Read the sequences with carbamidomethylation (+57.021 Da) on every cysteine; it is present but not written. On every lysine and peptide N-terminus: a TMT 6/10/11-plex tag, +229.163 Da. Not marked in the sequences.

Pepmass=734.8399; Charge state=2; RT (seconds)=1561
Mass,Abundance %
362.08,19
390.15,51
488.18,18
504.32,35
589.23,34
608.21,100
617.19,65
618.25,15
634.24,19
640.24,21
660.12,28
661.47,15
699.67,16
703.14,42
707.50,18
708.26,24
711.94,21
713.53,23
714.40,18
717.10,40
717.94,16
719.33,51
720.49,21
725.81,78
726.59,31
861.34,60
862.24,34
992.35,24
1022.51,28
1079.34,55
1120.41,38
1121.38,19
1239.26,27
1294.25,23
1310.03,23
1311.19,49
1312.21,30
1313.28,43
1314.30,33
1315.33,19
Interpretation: CGGIDEMQSSR
ID confidence: 99%
Alternative assignments: none found
Mods: only the fixed ones; Molecular formula: C54[13C]4H98N17[15N]O22S2; Theoretical neutral mass: 1467.6649 Da; Mass error: +0.2 ppm; Cleavages seen: 7 of 10; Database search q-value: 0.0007; Precursor neutral mass: 1467.665 Da; Order not fixed by the main ion series: D5-E6, S9-R11
Peaks accounted for:
- y5, 608.21
- y9, 1022.51
- y10, 1079.34
- b1, 390.15
- b3, 504.32
- b4, 617.19
- b6, 861.34
- b7, 992.35
- b8, 1120.41
- a1, 362.08
- a4, 589.23
- parent-H2O²⁺, 725.81
- b4 iso1, 618.25
- b6 iso1, 862.24
- b8 iso1, 1121.38

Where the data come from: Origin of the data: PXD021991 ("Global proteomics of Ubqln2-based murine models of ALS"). Species in the dataset: Homo sapiens and Mus musculus. Sample details: material: hippocampus; tmt channels: Ubqln2 knockout and wild type littermates mixed; method: TMT10-plex SPS-MS3, Orbitrap Fusion; fraction: 7. Digestion was done with trypsin. Frag. method: CID. Fragments were measured at unit resolution, so match them within 0.5 m/z.